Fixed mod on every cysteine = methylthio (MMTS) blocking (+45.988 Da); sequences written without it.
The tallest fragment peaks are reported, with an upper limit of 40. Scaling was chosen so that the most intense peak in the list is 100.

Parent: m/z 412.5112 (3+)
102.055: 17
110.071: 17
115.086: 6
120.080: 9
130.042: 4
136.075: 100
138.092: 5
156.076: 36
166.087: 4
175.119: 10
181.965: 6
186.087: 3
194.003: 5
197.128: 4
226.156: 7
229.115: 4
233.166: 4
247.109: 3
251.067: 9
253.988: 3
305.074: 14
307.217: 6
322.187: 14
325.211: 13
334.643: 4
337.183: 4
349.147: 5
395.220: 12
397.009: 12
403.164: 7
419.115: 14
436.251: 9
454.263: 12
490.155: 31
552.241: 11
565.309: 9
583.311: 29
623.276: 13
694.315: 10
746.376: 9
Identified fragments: 156.08: y1 | 305.07: y2 | 419.12: y3 | 490.16: y4 | 226.16: b2 | 454.26: b4 | 583.31: b5 | 746.38: b6 | 307.22: b3-H2O | 436.25: b4-H2O | 565.31: b5-H2O | 186.09: int AN | 197.13: int PV | 102.06: E immonium | 110.07: H immonium | 136.08: Y immonium
Interpretation: KPVEEYANCH 0.99
Formula: C52H78N14O17S2; Theoretical neutral mass: 1234.5111 Da; Explained intensity: 64%; Cleavages seen: 7 of 9; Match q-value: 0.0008; Protein match: Serotransferrin (TF, P02787); Species: Homo sapiens; Precursor neutral mass: 1234.512 Da; Peptide ends: one end was not made by the enzyme

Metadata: The sample is from Homo sapiens. Recorded for this sample: material: amniotic fluid. The protease here was trypsin. Source instrument: Orbitrap Exploris 480.